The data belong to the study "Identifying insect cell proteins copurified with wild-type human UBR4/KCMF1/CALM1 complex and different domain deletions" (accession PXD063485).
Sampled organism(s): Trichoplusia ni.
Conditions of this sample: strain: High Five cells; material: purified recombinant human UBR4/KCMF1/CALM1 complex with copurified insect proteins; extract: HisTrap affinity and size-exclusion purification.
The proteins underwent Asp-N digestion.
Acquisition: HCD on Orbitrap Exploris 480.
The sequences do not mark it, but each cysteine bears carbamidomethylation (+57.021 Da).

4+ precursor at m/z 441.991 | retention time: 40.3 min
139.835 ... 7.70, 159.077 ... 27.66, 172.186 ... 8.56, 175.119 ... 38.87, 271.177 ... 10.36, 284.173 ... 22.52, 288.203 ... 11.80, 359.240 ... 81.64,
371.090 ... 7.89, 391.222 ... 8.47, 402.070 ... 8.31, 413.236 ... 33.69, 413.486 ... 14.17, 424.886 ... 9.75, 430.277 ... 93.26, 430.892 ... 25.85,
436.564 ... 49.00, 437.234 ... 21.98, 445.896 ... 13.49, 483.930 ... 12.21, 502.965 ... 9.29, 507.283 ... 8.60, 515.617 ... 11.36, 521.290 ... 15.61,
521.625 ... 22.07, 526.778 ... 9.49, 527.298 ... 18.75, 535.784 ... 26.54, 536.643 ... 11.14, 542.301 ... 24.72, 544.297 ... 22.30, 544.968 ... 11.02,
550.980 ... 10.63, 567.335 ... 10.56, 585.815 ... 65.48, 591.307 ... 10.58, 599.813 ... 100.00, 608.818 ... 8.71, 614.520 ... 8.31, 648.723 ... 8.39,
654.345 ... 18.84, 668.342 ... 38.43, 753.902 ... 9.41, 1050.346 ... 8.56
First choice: DALERERLSQHAALR, 0.90
PTMs: none
Share of listed intensity explained: 53%
Measured neutral mass: 1763.935 Da
Labelled peaks:
159.077  a2
175.119  y1
271.177  y2-17
284.173  y5^2
288.203  y2
359.240  y3
413.236  y14^4
413.486  y14^4 isotope
430.277  y4
445.896  b11^3
526.778  b9-18^2
535.784  b9^2
567.335  y5
599.813  b10^2
668.342  b11^2